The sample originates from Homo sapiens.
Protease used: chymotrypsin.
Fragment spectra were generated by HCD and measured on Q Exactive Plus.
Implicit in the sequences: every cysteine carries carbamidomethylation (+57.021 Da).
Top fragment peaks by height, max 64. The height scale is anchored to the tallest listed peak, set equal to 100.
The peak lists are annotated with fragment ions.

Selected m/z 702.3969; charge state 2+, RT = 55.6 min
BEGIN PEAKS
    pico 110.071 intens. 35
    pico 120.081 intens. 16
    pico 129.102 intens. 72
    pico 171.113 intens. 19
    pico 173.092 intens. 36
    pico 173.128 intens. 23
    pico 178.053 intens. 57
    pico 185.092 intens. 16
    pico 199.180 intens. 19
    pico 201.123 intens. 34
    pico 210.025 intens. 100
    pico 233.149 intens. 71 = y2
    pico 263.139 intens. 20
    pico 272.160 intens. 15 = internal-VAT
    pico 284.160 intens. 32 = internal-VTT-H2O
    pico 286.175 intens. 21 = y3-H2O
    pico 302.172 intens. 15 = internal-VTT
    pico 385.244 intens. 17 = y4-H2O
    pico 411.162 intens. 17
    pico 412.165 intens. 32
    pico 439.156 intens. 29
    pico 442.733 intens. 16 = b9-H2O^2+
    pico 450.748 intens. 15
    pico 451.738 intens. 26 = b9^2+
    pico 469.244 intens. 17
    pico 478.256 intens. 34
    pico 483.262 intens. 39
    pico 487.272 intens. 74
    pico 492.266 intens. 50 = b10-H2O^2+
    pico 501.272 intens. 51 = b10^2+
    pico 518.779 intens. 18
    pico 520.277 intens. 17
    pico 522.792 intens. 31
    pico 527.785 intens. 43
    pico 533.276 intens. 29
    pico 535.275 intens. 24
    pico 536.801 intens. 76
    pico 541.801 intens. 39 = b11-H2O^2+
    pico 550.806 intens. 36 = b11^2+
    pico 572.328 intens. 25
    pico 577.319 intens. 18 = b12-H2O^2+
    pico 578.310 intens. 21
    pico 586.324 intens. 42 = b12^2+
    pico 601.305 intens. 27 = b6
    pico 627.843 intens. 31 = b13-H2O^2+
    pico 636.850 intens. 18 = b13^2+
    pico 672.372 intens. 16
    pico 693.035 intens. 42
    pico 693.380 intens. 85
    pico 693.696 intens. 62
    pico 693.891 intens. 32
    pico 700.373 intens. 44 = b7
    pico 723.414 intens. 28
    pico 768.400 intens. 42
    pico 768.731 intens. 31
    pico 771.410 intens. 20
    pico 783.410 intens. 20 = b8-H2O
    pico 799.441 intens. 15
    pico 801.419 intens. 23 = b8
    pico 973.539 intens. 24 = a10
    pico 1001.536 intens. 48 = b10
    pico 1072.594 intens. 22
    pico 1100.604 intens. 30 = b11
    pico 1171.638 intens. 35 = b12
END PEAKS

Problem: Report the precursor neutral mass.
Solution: Computed: 1402.779 Da. Method: (m/z − 1.00728) × 2.

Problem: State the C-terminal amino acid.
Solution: Leucine or isoleucine (L/I).

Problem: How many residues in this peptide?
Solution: 14 residues in total.

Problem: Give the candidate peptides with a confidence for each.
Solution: GRDSGKVTTVVATL (very strong, 99%)

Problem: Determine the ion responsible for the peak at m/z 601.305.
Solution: Peak at m/z 601.305, assigned b6: the first 6 residues (GRDSGK), charge 1+.

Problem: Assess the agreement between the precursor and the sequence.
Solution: The expected m/z is 702.3963, making the error +0.9 ppm.

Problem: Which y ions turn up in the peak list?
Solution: y2.